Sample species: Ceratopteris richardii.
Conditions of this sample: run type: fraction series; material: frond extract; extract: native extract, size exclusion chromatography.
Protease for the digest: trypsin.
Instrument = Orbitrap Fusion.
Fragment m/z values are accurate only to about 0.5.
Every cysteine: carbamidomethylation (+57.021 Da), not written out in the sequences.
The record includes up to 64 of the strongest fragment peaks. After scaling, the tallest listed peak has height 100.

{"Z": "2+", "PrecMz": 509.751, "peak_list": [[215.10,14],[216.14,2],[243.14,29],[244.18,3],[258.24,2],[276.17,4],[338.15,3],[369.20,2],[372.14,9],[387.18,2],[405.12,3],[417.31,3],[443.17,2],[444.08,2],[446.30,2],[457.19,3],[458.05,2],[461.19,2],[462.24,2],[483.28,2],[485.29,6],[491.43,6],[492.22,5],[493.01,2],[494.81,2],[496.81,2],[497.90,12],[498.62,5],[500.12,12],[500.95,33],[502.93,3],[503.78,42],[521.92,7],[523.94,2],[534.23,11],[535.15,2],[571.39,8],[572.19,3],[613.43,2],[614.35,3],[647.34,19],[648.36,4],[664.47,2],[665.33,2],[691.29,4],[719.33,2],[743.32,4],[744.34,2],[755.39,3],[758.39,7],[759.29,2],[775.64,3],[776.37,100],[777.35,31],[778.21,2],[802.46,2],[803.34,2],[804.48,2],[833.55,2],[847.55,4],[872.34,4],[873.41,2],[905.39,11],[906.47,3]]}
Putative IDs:
1) LEEIEEEK: 0.65
2) IEEIEEEK: 0.35
The I/L forms fit the peaks equally well.
Neutral mass: 1017.487 Da
Peaks accounted for (best match): y2 +EK = 276.17, y3 +E = 405.12, y4 +E = 534.23, y5 +I = 647.34, y6 +E = 776.37, y7 +E = 905.39, b2 +LE = 243.14, b3 +E = 372.14, b4 +I = 485.29, b5 +E = 614.35, b6 +E = 743.32, b7 +E = 872.34, y3-H2O = 387.18, y6-H2O = 758.39, a2 = 215.10, prec-H2O++ = 500.95, y4 iso1 = 535.15, y5 iso1 = 648.36, b6 iso1 = 744.34, y6 iso1 = 777.35, b7 iso1 = 873.41, y7 iso1 = 906.47